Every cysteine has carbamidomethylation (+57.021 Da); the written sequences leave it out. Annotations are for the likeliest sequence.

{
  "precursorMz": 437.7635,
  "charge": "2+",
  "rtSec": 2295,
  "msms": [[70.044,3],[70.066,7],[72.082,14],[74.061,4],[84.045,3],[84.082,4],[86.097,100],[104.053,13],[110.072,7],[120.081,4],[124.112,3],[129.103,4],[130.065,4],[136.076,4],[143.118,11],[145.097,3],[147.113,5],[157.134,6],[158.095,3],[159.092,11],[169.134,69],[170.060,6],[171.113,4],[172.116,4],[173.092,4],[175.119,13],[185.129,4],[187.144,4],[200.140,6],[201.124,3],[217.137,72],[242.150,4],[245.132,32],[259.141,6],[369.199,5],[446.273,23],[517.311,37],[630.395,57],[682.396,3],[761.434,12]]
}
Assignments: 74.06 T immonium, 86.10 L/I immonium, 104.05 M immonium, 143.12 internal-GI-28, 157.13 internal-LA-28, 158.10 y1-17, 171.11 internal-GI, 175.12 y1, 185.13 internal-LA, 217.14 a2, 242.15 internal-LAG, 245.13 b2, 259.14 y2-17, 446.27 y4, 517.31 y5, 630.40 y6, 682.40 b7-18, 761.43 y7
Proposed sequence: LMLAGITR, probability 0.99
Modifications: none
Molecular formula: C38H71N11O10S
Mass error: +2.1 ppm
Bond coverage: 5 of 7
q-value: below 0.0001
Observed mass: 873.512 Da

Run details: Digestion of the proteins employed trypsin. Fragmentation by HCD.